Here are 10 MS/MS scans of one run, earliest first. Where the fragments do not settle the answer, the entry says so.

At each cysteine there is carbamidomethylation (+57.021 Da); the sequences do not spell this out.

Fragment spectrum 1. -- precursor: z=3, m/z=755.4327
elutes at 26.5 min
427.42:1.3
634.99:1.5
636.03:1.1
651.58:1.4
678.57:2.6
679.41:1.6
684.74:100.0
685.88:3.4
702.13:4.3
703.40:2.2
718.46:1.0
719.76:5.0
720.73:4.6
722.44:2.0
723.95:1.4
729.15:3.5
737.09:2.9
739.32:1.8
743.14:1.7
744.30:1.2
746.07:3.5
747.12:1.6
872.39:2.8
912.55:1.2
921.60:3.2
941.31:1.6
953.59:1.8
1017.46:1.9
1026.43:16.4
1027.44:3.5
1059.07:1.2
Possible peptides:
1) VLPLVTKPITYQGNEVGAVHK as its M+1 isotope, probability 85%
Order not shown by the fragments: V1-L2, P3-K21
Explained peaks:
| m/z | ion |
|---|---|
| 1026.43 | y19^2 |
| 684.74 | y19^3 |

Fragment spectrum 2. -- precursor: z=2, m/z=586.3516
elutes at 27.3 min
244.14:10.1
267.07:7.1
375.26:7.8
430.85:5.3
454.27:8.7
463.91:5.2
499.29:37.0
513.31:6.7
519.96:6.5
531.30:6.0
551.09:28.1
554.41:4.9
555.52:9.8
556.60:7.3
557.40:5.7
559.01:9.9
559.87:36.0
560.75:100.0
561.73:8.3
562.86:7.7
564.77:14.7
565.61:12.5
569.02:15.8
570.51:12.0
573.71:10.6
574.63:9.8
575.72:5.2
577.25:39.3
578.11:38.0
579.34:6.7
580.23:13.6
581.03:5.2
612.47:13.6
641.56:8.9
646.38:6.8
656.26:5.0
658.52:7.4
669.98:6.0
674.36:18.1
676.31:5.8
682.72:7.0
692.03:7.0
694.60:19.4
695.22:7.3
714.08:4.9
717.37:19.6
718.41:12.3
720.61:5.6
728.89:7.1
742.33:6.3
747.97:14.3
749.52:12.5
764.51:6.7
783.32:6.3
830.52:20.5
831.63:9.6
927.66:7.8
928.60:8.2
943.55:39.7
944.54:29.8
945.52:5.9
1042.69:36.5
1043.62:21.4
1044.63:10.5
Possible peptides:
1) KVILYFYPK as its M+1 isotope, probability 99%
Order not shown by the fragments: P8-K9
Explained peaks:
| m/z | ion |
|---|---|
| 244.14 | y2 |
| 554.41 | y4 |
| 717.37 | y5 |
| 830.52 | y6 |
| 943.55 | y7 |
| 1042.69 | y8 |
| 454.27 | b4 |
| 764.51 | b6 |
| 927.66 | b7 |
| 577.25 | prec-18^2 |
| 831.63 | y6 isotope |
| 944.54 | y7 isotope |
| 1043.62 | y8 isotope |

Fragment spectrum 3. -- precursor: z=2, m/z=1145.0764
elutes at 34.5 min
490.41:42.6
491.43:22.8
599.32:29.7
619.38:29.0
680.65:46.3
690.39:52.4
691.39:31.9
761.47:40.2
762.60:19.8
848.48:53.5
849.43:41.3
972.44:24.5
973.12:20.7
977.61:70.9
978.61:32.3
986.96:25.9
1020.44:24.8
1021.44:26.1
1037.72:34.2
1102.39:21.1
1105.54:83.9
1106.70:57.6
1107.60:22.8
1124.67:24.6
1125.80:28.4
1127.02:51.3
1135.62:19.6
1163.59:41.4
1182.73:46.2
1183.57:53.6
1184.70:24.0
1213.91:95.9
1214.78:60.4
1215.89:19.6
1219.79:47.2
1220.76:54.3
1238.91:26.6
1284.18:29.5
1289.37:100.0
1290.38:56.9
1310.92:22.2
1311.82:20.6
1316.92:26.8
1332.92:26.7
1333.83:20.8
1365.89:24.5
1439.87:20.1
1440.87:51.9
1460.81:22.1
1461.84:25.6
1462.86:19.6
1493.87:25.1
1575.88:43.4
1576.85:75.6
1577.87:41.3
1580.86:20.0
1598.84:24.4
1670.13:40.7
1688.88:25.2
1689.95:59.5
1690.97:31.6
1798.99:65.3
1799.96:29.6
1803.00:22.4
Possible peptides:
1) DVTGLIIDQNIQESAAEDISR as its M+2 isotope, probability 50%
2) DVTGLIIDQN[Deamidated]IQESAAEDISR as its M+1 isotope, probability 25%
3) DVTGLIIDQNIQ[Deamidated]ESAAEDISR as its M+1 isotope, probability 20%
4) DVTGLIIDQ[Deamidated]NIQESAAEDISR as its M+1 isotope, probability 5%
The extra dalton could be deamidation or an isotope peak.
Explained peaks for the leading candidate:
| m/z | ion |
|---|---|
| 490.41 | y4 |
| 619.38 | y5 |
| 690.39 | y6 |
| 761.47 | y7 |
| 848.48 | y8 |
| 977.61 | y9 |
| 1105.54 | y10 |
| 1332.92 | y12 |
| 1460.81 | y13 |
| 1575.88 | y14 |
| 1688.88 | y15 |
| 599.32 | b6 |
| 1182.73 | b11 |
| 1310.92 | b12 |
| 1439.87 | b13 |
| 1580.86 | b15-17 |
| 762.60 | y7 isotope |
| 978.61 | y9 isotope |
| 1106.70 | y10 isotope |
| 1311.82 | b12 isotope |
| 1333.83 | y12 isotope |

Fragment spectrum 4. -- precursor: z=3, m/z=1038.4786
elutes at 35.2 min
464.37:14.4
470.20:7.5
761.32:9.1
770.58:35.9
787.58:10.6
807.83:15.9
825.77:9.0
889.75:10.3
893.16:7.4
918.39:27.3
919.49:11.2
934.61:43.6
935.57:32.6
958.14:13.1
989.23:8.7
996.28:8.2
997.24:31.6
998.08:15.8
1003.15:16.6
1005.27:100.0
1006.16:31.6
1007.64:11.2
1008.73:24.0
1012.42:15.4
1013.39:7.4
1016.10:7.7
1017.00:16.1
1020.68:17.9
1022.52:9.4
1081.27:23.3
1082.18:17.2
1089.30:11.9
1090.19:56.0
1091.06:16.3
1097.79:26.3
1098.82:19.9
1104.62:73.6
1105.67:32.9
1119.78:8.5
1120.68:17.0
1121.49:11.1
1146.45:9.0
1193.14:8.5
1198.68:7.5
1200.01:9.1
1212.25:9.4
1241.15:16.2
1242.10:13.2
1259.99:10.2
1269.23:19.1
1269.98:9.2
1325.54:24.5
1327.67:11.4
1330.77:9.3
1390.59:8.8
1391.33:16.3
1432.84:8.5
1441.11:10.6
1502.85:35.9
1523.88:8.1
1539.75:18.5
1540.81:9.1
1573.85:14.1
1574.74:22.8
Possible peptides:
1) GMFNVAHYIAPEDQPDETYPM[Oxidation]ILMTGR as its M+1 isotope, probability 85%
Order not shown by the fragments: G1-A10, P11-E12, D13-Q14, P15-D16, P20-M21, G26-R27
Explained peaks:
| m/z | ion |
|---|---|
| 464.37 | y4 |
| 934.61 | y8 |
| 1198.68 | y10 |
| 1327.67 | y11 |
| 1539.75 | y13 |
| 770.58 | y13^2 |
| 1005.27 | y17^2 |
| 1104.62 | b10 |
| 1330.77 | b12 |
| 1573.85 | b14 |
| 787.58 | b14^2 |
| 958.14 | b17^2 |
| 1008.73 | b18^2 |
| 1090.19 | b19^2 |
| 1212.25 | b21^2 |
| 1325.54 | b23^2 |
| 1390.59 | b24^2 |
| 1441.11 | b25^2 |
| 1081.27 | b19-18^2 |
| 935.57 | y8 isotope |
| 1105.67 | b10 isotope |
| 1540.81 | y13 isotope |

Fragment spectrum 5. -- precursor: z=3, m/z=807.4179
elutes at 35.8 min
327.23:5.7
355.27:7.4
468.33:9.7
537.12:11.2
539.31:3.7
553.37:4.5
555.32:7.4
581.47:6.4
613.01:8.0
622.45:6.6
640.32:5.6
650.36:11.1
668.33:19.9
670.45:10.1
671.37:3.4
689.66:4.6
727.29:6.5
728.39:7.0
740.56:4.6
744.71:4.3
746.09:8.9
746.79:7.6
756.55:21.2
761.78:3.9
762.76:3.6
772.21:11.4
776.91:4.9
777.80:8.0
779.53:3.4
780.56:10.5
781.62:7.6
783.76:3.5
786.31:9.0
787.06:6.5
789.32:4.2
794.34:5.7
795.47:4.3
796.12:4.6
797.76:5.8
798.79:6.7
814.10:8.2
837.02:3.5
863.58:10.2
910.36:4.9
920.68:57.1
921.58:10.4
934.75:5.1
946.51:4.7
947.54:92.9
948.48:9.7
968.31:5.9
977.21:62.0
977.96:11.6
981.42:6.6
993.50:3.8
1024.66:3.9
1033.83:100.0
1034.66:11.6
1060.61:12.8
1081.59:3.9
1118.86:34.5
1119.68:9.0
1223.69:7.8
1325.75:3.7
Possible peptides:
1) AIGIILNVDGDNSDLN[Deamidated]ELLQHR, probability 65%
2) AIGIILNVDGDN[Deamidated]SDLNELLQHR, probability 25%
3) AIGIILNVDGDNSDLNELLQ[Deamidated]HR, probability 5%
The doubt is over which residue is modified.
Explained peaks for the leading candidate:
| m/z | ion |
|---|---|
| 553.37 | y4 |
| 910.36 | y7 |
| 670.45 | y11^2 |
| 756.55 | y13^2 |
| 814.10 | y14^2 |
| 863.58 | y15^2 |
| 920.68 | y16^2 |
| 977.21 | y17^2 |
| 1033.83 | y18^2 |
| 1118.86 | y20^2 |
| 746.09 | y20^3 |
| 355.27 | b4 |
| 468.33 | b5 |
| 581.47 | b6 |
| 1081.59 | b11 |

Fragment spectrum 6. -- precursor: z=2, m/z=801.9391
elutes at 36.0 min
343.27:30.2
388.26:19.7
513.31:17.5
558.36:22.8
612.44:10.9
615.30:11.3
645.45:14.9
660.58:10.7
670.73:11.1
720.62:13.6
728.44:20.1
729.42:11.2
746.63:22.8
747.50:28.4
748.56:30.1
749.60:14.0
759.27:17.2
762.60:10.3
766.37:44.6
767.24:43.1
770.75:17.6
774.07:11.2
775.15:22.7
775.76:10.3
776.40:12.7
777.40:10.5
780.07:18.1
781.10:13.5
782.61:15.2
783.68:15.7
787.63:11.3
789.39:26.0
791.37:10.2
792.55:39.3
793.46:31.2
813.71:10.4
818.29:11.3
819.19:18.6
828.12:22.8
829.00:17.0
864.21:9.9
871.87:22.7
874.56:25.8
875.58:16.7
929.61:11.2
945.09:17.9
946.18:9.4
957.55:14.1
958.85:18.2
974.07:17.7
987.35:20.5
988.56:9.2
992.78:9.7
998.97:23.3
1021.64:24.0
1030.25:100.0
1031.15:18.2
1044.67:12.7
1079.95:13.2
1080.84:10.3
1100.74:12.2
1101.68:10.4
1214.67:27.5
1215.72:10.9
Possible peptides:
1) ALMDALLQTSGLNVR as its M+1 isotope, probability 99%
Order not shown by the fragments: L2-A5, Q8-T9, G11-L12, N13-R15
Explained peaks:
| m/z | ion |
|---|---|
| 388.26 | y3 |
| 558.36 | y5 |
| 645.45 | y6 |
| 874.56 | y8 |
| 1100.74 | y10 |
| 766.37 | y14^2 |
| 615.30 | b6 |
| 728.44 | b7 |
| 957.55 | b9 |
| 1044.67 | b10 |
| 1214.67 | b12 |
| 792.55 | prec-18^2 |
| 875.58 | y8 isotope |
| 1215.72 | b12 isotope |

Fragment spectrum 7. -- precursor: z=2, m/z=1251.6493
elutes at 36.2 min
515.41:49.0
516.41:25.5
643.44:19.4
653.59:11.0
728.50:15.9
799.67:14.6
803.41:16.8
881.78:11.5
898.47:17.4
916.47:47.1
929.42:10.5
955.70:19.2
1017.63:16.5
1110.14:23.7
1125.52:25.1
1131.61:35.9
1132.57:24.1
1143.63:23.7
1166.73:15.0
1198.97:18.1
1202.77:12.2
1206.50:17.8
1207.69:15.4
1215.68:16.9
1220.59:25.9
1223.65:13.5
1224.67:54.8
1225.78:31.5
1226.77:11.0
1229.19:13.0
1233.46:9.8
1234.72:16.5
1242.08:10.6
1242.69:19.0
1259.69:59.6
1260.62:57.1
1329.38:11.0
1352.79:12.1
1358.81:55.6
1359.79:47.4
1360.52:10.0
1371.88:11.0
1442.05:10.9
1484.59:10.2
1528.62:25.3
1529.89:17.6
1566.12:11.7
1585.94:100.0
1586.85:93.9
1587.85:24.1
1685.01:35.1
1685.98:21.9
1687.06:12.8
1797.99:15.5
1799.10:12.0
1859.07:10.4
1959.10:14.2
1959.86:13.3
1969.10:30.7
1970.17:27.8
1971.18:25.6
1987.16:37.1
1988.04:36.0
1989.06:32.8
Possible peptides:
1) GLGSSAACIVGGLVGANTLCGAPLTGK as its M+1 isotope, probability 99%
Order not shown by the fragments: G1-C8, G11-L13, T18-L19, G21-A22, P23-K27
Explained peaks:
| m/z | ion |
|---|---|
| 515.41 | y5 |
| 643.44 | y7 |
| 803.41 | y8 |
| 1017.63 | y10 |
| 1131.61 | y11 |
| 1202.77 | y12 |
| 1259.69 | y13 |
| 1358.81 | y14 |
| 1585.94 | y17 |
| 1685.01 | y18 |
| 1797.99 | y19 |
| 1143.63 | b13 |
| 1484.59 | b17 |
| 1859.07 | b20 |
| 1987.16 | b22 |
| 955.70 | b11-18 |
| 1125.52 | b13-18 |
| 1224.67 | b14-18 |
| 1352.79 | b16-18 |
| 1969.10 | b22-18 |
| 1959.10 | a22 |
| 898.47 | b10-18 or y9-18 |
| 916.47 | b10 or y9 |
| 1242.08 | prec-18^2 |
| 1132.57 | y11 isotope |
| 1225.78 | b14-18 isotope |
| 1260.62 | y13 isotope |
| 1359.79 | y14 isotope |
| 1586.85 | y17 isotope |
| 1685.98 | y18 isotope |
| 1799.10 | y19 isotope |
| 1970.17 | b22-18 isotope |
| 1988.04 | b22 isotope |

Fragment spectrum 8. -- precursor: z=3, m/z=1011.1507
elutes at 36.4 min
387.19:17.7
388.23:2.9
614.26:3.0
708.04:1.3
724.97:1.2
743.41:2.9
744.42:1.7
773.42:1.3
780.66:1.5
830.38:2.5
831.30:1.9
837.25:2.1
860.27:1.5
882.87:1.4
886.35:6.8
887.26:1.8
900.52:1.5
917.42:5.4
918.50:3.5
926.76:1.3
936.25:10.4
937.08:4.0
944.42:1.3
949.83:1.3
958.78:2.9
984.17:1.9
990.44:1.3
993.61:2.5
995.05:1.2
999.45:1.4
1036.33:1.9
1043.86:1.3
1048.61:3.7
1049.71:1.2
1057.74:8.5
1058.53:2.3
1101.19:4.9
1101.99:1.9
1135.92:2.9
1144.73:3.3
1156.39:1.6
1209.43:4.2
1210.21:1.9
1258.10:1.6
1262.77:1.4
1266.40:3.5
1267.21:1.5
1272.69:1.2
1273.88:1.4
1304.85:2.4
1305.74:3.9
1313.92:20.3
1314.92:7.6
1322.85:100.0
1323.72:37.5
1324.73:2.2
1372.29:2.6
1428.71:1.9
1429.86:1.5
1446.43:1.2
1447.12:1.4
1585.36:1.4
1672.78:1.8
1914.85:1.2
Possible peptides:
1) ADEEDDIRVETVLVTDDVVSSENIPDR as its M+1 isotope, probability 99%
Order not shown by the fragments: A1-R8, V9-V19, P25-R27
Explained peaks:
| m/z | ion |
|---|---|
| 387.19 | y3 |
| 614.26 | y5 |
| 830.38 | y7 |
| 917.42 | y8 |
| 944.42 | b8 |
| 1057.74 | b19^2 |
| 1101.19 | b20^2 |
| 1144.73 | b21^2 |
| 1266.40 | b23^2 |
| 1322.85 | b24^2 |
| 1048.61 | b19-18^2 |
| 1313.92 | b24-18^2 or b24-17^2 |
| 388.23 | y3 isotope |
| 918.50 | y8 isotope |

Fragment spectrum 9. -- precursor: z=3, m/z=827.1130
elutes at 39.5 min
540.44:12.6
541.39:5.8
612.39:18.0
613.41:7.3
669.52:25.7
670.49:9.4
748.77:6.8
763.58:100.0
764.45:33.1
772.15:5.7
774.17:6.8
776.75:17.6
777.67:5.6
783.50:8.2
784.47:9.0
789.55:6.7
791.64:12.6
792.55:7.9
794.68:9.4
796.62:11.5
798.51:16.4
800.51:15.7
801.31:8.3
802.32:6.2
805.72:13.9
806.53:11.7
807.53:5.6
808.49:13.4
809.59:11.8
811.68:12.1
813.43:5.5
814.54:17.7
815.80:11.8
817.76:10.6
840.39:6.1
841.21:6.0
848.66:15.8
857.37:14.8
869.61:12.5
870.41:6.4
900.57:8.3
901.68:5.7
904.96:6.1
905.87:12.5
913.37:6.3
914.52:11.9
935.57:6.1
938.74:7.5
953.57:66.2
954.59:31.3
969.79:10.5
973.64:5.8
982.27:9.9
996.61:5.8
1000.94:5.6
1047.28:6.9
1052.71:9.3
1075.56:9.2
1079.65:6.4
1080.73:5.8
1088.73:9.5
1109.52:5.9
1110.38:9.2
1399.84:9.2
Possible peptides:
1) AGADLIELGIPFSDPIAEGPVIQR as its M+1 isotope, probability 90%
Order not shown by the fragments: A1-I6, G9-I10, P11-D14, P15-I16, P20-I22, Q23-R24
Explained peaks:
| m/z | ion |
|---|---|
| 612.39 | y5 |
| 669.52 | y6 |
| 798.51 | y7 |
| 869.61 | y8 |
| 1079.65 | y10 |
| 540.44 | y10^2 |
| 763.58 | y14^2 |
| 848.66 | y16^2 |
| 904.96 | y17^2 |
| 969.79 | y18^2 |
| 541.39 | b6 |
| 783.50 | b8 |
| 953.57 | b10 |
| 1399.84 | b14 |
| 805.72 | b16^2 |
| 1088.73 | b22^2 |
| 935.57 | b10-18 |
| 796.62 | b16-18^2 |
| 973.64 | b20-18^2 |
| 613.41 | y5 isotope |
| 870.41 | y8 isotope |
| 954.59 | b10 isotope |

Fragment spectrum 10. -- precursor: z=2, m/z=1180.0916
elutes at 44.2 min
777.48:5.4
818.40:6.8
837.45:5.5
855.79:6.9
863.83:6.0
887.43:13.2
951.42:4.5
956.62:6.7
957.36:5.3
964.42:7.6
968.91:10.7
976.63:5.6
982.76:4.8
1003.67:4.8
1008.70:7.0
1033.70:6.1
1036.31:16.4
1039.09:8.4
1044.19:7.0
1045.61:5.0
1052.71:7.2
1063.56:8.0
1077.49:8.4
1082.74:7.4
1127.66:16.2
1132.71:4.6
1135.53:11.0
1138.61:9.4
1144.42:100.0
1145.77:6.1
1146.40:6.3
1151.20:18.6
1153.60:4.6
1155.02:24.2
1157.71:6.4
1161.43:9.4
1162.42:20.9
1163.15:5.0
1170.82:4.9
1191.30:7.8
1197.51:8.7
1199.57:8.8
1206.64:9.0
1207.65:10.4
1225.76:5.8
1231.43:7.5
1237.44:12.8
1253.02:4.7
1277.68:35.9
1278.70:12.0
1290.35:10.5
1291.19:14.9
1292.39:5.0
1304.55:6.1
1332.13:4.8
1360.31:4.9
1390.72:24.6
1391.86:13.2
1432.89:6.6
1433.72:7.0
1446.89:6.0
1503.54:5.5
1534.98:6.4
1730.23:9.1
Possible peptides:
1) SSLPDELLIIAEDNADEVMGVK as its M+1 isotope, probability 90%
Order not shown by the fragments: S1-L3, P4-E6, D13-A15, D16-K22
Explained peaks:
| m/z | ion |
|---|---|
| 777.48 | y7 |
| 1077.49 | y10 |
| 1206.64 | y11 |
| 1277.68 | y12 |
| 1390.72 | y13 |
| 1730.23 | y16 |
| 1036.31 | y19^2 |
| 837.45 | b8-18 |
| 1063.56 | b10-18 |
| 1170.82 | prec-18^2 |
| 1278.70 | y12 isotope |
| 1391.86 | y13 isotope |

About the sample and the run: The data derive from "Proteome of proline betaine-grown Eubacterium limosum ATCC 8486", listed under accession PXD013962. The sample material stems from Eubacterium limosum. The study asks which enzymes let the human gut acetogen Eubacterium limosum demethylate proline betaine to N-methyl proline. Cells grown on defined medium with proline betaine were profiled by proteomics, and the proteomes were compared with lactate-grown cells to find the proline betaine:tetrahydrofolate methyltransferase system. Conditions of this sample: strain: ATCC 8486; material: cells; medium: defined medium with 50 mM proline betaine; treatment: growth substrate proline betaine. The protease used was trypsin. Analysis was carried out on Orbitrap Fusion. Fragment tolerance: 0.5 m/z.